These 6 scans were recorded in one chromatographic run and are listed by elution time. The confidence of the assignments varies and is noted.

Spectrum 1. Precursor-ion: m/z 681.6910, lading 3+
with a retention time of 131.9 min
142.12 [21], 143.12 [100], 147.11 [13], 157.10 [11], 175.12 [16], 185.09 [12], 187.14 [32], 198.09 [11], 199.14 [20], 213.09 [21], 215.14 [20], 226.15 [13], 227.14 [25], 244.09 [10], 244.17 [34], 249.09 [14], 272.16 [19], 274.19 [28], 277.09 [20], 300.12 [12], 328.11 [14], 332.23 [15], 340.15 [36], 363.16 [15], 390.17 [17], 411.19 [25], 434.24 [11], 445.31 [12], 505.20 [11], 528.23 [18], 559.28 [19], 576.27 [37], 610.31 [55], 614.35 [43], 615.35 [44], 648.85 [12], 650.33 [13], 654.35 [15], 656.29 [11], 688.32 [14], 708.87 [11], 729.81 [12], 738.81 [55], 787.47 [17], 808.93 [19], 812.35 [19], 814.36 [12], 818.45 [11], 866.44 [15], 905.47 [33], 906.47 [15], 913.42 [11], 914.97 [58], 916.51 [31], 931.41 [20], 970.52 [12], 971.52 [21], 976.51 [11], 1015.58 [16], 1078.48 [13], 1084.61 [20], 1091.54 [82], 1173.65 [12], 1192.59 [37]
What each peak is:
y1 +K 147.11
y2 +K[+57.0215] 332.23
y3 +I 445.31
y6 +DQV 787.47
y7 +E 916.51
y8 +V 1015.58
y10 +SA 1173.65
y12(2+) +DQ 708.87
y14(2+) +SI 808.93
y15(2+) +D 866.44
y16(2+) +P 914.97
y16(3+) 610.31
b2 +LT 215.14
a2 187.14
Possible identities: {"LTPDSIDQSAVEDQVIK[+57.0215]K": "very likely"}
Calculated monoisotopic mass: 2042.0532 Da | Explained intensity: 22% | Cleavages seen: 11 of 17 | Measured neutral mass: 2042.051 Da

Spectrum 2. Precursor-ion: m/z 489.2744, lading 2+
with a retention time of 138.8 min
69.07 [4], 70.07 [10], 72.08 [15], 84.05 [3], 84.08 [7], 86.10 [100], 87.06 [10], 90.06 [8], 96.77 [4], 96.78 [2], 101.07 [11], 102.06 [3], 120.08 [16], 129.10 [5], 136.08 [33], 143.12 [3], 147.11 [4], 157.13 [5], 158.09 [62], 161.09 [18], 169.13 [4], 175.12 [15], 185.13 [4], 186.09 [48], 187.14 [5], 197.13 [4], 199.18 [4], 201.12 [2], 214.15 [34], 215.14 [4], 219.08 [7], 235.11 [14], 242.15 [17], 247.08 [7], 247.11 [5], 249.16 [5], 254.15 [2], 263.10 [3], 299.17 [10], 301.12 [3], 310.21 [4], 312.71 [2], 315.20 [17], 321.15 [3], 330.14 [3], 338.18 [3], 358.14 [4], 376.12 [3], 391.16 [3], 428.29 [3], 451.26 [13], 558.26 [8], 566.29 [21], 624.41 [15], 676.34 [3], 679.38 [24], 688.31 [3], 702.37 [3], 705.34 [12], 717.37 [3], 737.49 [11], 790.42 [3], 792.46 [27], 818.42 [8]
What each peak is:
y1 +R 175.12
y2 +Y 338.18
y3 +I 451.26
y4 +D 566.29
y5 +L 679.38
b2 +[+57.0215]-AI 242.15
b3 +G 299.17
y1-17 158.09
y2-17 321.15
a1 101.07
a2 214.15
L/I immonium 86.10
Y immonium 136.08
Possible identities: {"[+57.0215]-AIGLDIYR": "likely"}
Measured neutral mass: 976.534 Da

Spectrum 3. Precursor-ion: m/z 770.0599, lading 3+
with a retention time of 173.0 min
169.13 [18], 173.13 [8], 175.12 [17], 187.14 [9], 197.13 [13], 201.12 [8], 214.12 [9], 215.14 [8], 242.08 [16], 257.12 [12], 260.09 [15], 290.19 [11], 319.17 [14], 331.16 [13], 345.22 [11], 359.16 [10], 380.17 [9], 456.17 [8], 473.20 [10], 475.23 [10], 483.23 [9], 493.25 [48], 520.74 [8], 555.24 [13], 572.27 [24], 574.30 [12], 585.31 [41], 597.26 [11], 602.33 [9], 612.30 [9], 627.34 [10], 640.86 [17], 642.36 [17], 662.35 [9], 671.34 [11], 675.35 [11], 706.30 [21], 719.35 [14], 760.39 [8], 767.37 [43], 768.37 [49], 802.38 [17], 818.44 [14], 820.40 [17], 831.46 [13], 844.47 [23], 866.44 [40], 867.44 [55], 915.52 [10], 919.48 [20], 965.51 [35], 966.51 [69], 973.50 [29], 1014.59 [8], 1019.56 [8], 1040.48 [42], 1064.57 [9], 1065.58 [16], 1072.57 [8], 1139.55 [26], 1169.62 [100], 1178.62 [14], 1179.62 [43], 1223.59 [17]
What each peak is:
y1 +R 175.12
y3 +GI 345.22
y5 +QE 602.33
y8 +EEI 973.50
y9 +V 1072.57
y10 +P 1169.62
y10(2+) 585.31
b4 380.17
b5 +I 493.25
b7 +PE 719.35
b8 +T 820.40
b10 +YG 1040.48
b10(2+) 520.74
b11 +V 1139.55
b8-18 802.38
b9-18(2+) 483.23
Possible identities: {"[+57.0215]-HGGAIPETYGVPVEEIQEGIR": "toss-up", "H[+57.0215]GGAIPETYGVPVEEIQEGIR": "long shot"}
Measured neutral mass: 2307.158 Da

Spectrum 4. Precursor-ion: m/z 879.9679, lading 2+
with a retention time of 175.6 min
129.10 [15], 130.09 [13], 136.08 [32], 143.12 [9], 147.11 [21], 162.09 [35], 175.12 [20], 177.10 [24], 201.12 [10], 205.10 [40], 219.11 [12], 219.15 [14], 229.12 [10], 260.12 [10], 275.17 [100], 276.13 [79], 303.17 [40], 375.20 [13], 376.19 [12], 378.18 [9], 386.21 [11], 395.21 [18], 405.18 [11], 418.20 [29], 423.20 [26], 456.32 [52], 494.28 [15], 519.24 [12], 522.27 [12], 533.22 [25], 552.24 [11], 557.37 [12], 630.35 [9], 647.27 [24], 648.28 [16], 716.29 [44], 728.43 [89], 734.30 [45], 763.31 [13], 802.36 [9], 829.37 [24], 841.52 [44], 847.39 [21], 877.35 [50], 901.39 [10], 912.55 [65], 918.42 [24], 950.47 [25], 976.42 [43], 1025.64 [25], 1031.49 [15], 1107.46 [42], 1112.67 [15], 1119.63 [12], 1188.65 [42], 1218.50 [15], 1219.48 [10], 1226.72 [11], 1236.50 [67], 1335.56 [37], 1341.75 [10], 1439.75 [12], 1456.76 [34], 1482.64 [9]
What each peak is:
y1 +K 147.11
y4 +PLV 456.32
y5 +T 557.37
y7 +GN 728.43
y8 +I 841.52
y9 +A 912.55
y10 +L 1025.64
y11 +S 1112.67
y12 +N 1226.72
y13 +D 1341.75
y14 +D 1456.76
b2 +[+26.0157]-IY 303.17
b3 +D 418.20
b4 +D 533.22
b5 +N 647.27
b6 +S 734.30
b7 +L 847.39
b8 +A 918.42
y1-18 129.10
y1-17 130.09
y14-17 1439.75
b6-18 716.29
b7-18 829.37
b8-17 901.39
a2 275.17
SL internal 201.12
NSLA internal 386.21
Y immonium 136.08
Possible identities: {"[+26.0157]-IYDDNSLAIGNTPLVK": "likely"}
Measured neutral mass: 1757.921 Da

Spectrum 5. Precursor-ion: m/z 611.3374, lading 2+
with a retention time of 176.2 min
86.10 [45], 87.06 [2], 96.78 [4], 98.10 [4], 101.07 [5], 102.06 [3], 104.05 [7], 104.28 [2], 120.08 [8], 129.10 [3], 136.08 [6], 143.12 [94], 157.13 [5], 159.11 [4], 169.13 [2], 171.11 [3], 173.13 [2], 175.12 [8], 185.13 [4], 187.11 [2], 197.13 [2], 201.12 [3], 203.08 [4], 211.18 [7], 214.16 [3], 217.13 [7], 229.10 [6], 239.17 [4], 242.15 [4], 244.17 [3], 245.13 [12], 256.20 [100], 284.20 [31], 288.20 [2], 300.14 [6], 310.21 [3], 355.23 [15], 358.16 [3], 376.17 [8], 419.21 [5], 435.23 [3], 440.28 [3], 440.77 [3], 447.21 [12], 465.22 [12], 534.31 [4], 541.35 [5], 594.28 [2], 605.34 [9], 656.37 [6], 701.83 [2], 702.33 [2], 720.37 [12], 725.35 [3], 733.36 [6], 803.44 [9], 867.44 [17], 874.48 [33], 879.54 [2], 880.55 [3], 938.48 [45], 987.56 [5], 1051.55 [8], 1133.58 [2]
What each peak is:
y1 +R 175.12
y2 +L 288.20
y3 +M[+15.9949] 435.23
y4 +V 534.31
y5 +A 605.34
y6 +D 720.37
y7 +F 867.44
y8 +A 938.48
y9 +L 1051.55
b1 +[+57.0215]-L 171.11
b2 +L 284.20
b3 +A 355.23
y5-64 541.35
y6-64 656.37
y7-64 803.44
y8-64 874.48
y9-64 987.56
a1 143.12
a2 256.20
LA-28 internal 157.13
LA internal 185.13
L/I immonium 86.10
M immonium 104.05
F immonium 120.08
Possible identities: {"[+57.0215]-LLAFDAVM[+15.9949]LR": "very likely"}
Calculated monoisotopic mass: 1220.6587 Da | Explained intensity: 74% | Cleavages seen: 9 of 9 | Measured neutral mass: 1220.660 Da

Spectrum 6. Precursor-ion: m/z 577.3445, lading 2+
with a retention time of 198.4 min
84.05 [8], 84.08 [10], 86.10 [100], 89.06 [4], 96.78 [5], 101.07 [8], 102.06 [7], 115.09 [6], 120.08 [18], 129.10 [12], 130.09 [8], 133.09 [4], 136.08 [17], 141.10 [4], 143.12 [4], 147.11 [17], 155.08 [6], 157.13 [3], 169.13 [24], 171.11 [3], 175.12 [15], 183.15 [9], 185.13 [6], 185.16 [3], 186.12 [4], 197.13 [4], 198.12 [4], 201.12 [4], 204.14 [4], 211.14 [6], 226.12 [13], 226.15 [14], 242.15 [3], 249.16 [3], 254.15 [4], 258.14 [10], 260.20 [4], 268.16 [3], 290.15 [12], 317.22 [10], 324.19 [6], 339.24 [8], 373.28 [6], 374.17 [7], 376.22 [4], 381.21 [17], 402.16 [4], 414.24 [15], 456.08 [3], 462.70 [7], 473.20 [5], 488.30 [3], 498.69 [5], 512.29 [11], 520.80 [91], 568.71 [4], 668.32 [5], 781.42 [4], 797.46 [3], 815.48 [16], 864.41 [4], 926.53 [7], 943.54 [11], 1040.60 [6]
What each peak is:
y1 +K 147.11
y2 +L 260.20
y3 +L 373.28
y4 +D 488.30
y7 +S[+27.9949]LV 815.48
y8 +Q 943.54
y9 +P 1040.60
y9(2+) 520.80
b2 +IP 211.14
b7 781.42
y1-18 129.10
y1-17 130.09
y8-17 926.53
y9-17(2+) 512.29
a2 183.15
PQ-28 internal 198.12
PQ internal 226.12
PQS[+27.9949]LVD internal 668.32
Q-17 immonium 84.05
K-17 immonium 84.08
L/I immonium 86.10
Q immonium 101.07
Possible identities: {"IPQS[+27.9949]LVDLLK": "very likely"}
Calculated monoisotopic mass: 1152.6754 Da | Explained intensity: 55% | Cleavages seen: 7 of 9 | Measured neutral mass: 1152.674 Da

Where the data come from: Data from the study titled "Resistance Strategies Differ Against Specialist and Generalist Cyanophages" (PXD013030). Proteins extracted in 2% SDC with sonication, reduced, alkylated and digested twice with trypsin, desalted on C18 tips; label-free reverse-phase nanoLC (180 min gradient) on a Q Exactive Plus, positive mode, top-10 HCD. Sample conditions: organism: Synechococcus; treatment: cyanophage infection. The sample was digested using trypsin. The peptide ions were fragmented by HCD.